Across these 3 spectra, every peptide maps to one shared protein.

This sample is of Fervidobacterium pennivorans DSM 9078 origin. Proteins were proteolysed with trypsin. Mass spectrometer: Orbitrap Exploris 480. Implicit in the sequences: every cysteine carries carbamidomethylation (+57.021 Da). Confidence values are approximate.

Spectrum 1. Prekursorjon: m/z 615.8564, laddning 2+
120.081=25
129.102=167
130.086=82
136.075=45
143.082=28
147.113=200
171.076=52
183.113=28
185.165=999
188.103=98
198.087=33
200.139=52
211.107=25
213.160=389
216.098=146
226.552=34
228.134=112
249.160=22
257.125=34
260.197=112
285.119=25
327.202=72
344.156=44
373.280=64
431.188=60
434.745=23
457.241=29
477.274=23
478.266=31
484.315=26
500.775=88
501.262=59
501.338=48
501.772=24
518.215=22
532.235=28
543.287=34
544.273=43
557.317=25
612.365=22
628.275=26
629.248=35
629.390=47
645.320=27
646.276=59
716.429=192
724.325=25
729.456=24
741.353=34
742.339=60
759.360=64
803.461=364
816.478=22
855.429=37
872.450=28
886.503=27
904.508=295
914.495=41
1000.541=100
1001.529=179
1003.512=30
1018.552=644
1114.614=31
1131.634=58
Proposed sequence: VLNTSSQQILK (confident, 99%)
Peak assignments:
120.081=25 [?]
129.102=167 [y1-H2O]
130.086=82 [y1-NH3]
136.075=45 [?]
143.082=28 [?]
147.113=200 [y1]
171.076=52 [?]
183.113=28 [?]
185.165=999 [a2]
188.103=98 [NT-CO internal]
198.087=33 [NT-H2O internal]
200.139=52 [LN-CO internal]
211.107=25 [?]
213.160=389 [b2]
216.098=146 [NT internal]
226.552=34 [?]
228.134=112 [LN internal]
249.160=22 [?]
257.125=34 [QQ internal]
260.197=112 [y2]
285.119=25 [?]
327.202=72 [b3]
344.156=44 [SQQ internal]
373.280=64 [y3]
431.188=60 [SSQQ internal]
434.745=23 [?]
457.241=29 [SQQI internal]
477.274=23 [?]
478.266=31 [?]
484.315=26 [y4-NH3]
500.775=88 [y9-H2O^2+]
501.262=59 [y9-NH3^2+]
501.338=48 [y4]
501.772=24 [?]
518.215=22 [?]
532.235=28 [?]
543.287=34 [?]
544.273=43 [?]
557.317=25 [y10-H2O^2+]
612.365=22 [y5-NH3]
628.275=26 [?]
629.248=35 [?]
629.390=47 [?]
645.320=27 [?]
646.276=59 [?]
716.429=192 [y6]
724.325=25 [?]
729.456=24 [?]
741.353=34 [?]
742.339=60 [?]
759.360=64 [?]
803.461=364 [y7]
816.478=22 [?]
855.429=37 [?]
872.450=28 [?]
886.503=27 [y8-H2O]
904.508=295 [y8]
914.495=41 [?]
1000.541=100 [y9-H2O]
1001.529=179 [y9-NH3]
1003.512=30 [?]
1018.552=644 [y9]
1114.614=31 [y10-NH3]
1131.634=58 [y10]

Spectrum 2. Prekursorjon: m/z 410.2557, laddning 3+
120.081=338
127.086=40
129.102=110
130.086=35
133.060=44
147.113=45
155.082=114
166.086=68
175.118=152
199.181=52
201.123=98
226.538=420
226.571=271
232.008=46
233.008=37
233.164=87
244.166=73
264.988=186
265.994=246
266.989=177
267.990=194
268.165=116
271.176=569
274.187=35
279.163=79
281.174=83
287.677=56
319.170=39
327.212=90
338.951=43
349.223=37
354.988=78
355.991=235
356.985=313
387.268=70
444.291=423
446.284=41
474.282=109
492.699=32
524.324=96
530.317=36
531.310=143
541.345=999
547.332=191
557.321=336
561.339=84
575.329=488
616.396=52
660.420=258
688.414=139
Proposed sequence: RLGFTLPGIVR (confident, 99%)
Peak assignments:
120.081=338 [immonium F]
127.086=40 [b2-NH3^2+]
129.102=110 [?]
130.086=35 [?]
133.060=44 [?]
147.113=45 [?]
155.082=114 [PG internal]
166.086=68 [?]
175.118=152 [y1]
199.181=52 [?]
201.123=98 [?]
226.538=420 [?]
226.571=271 [?]
232.008=46 [?]
233.008=37 [?]
233.164=87 [?]
244.166=73 [?]
264.988=186 [?]
265.994=246 [?]
266.989=177 [?]
267.990=194 [?]
268.165=116 [LPG internal]
271.176=569 [y5^2+]
274.187=35 [y2]
279.163=79 [b5-H2O^2+]
281.174=83 [?]
287.677=56 [?]
319.170=39 [?]
327.212=90 [b3]
338.951=43 [?]
349.223=37 [?]
354.988=78 [?]
355.991=235 [?]
356.985=313 [?]
387.268=70 [y3]
444.291=423 [y4]
446.284=41 [a4]
474.282=109 [b4]
492.699=32 [?]
524.324=96 [y5-NH3]
530.317=36 [?]
531.310=143 [?]
541.345=999 [y5]
547.332=191 [a5]
557.321=336 [b5-H2O]
561.339=84 [?]
575.329=488 [b5]
616.396=52 [?]
660.420=258 [a6]
688.414=139 [b6]

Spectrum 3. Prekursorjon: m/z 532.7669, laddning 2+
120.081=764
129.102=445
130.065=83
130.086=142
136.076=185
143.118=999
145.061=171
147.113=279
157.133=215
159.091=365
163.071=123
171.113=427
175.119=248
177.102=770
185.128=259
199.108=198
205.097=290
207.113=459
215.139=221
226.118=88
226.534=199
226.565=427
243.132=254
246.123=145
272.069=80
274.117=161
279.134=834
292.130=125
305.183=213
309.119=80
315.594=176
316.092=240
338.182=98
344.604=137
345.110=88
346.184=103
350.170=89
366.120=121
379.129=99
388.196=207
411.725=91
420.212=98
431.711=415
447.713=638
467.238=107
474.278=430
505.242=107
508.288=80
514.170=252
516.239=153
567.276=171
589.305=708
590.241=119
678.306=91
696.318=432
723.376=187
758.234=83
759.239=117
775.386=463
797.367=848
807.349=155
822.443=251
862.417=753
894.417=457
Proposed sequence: GIPTEFDSAK (confident, 99%)
Peak assignments:
120.081=764 [immonium F]
129.102=445 [y1-H2O]
130.065=83 [?]
130.086=142 [y1-NH3]
136.076=185 [?]
143.118=999 [a2]
145.061=171 [?]
147.113=279 [y1]
157.133=215 [?]
159.091=365 [?]
163.071=123 [?]
171.113=427 [b2]
175.119=248 [?]
177.102=770 [?]
185.128=259 [?]
199.108=198 [?]
205.097=290 [?]
207.113=459 [?]
215.139=221 [?]
226.118=88 [?]
226.534=199 [?]
226.565=427 [?]
243.132=254 [?]
246.123=145 [?]
272.069=80 [?]
274.117=161 [?]
279.134=834 [?]
292.130=125 [?]
305.183=213 [y3]
309.119=80 [?]
315.594=176 [?]
316.092=240 [?]
338.182=98 [?]
344.604=137 [?]
345.110=88 [?]
346.184=103 [?]
350.170=89 [?]
366.120=121 [?]
379.129=99 [?]
388.196=207 [?]
411.725=91 [?]
420.212=98 [y4]
431.711=415 [?]
447.713=638 [y8^2+]
467.238=107 [?]
474.278=430 [?]
505.242=107 [?]
508.288=80 [?]
514.170=252 [?]
516.239=153 [?]
567.276=171 [y5]
589.305=708 [?]
590.241=119 [PTEFD internal]
678.306=91 [y6-H2O]
696.318=432 [y6]
723.376=187 [?]
758.234=83 [?]
759.239=117 [?]
775.386=463 [?]
797.367=848 [y7]
807.349=155 [?]
822.443=251 [?]
862.417=753 [?]
894.417=457 [y8]

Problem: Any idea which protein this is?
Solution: Uncharacterized protein (Ferpe_1948, H9UEQ4).

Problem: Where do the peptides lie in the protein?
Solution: VLNTSSQQILK (235-245), GIPTEFDSAK (273-282), RLGFTLPGIVR (353-363).

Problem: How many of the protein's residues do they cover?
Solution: That is 32 of 432 residues, so 7%.